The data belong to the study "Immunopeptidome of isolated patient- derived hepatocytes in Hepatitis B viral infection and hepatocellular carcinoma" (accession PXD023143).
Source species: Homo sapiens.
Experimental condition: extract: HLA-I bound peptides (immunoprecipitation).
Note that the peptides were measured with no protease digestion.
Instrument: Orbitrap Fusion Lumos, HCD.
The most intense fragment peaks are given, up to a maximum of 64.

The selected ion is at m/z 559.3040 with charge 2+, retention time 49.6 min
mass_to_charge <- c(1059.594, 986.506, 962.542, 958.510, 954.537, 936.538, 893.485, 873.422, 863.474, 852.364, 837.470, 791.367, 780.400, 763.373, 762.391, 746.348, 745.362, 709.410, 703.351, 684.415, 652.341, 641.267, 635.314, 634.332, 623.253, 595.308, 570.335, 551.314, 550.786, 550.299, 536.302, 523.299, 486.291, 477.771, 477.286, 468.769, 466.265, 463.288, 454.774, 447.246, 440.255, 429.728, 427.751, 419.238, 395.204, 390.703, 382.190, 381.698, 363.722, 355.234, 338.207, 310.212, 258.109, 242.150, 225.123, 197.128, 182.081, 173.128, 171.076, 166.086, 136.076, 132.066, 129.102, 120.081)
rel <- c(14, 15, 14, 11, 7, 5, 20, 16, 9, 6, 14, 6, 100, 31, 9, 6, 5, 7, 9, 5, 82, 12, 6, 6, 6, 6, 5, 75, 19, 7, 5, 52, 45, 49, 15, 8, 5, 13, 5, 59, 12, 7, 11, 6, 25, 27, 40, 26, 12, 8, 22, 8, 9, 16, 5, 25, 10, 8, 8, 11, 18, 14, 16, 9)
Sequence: (pyro)-QIIQEKRGY
Chance of being right: 0.99
Precursor mass error: +0.6 ppm; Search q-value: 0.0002; Protein: Interferon-induced transmembrane protein 1 (IFITM1, P13164); Residues: 117-125; Organism: Homo sapiens; Precursor neutral mass: 1116.593 Da; Order not fixed by the main ion series: Q1-I2
Annotation: 780.400: y6 | 652.341: y5 | 447.246: y7²⁺ | 523.299: y4 | 382.190: y6-NH3²⁺ | 763.373: y6-NH3 | 390.703: y6²⁺ | 381.698: y6-H2O²⁺ | 197.128: a2 | 395.204: y3 | 338.207: b3 | 893.485: y7 | 550.786: precursor-NH3²⁺ | 136.076: imm. Y | 242.150: IQ internal | 440.255: b7²⁺ | 182.081: y1 | 258.109: QE internal | 762.391: y6-H2O | 468.769: b8²⁺ | 310.212: a3 | 355.234: IIQ internal | 550.299: precursor-H2O²⁺ | 595.308: b5 | 634.332: y5-H2O | 635.314: y5-NH3 | 225.123: b2 | 466.265: b4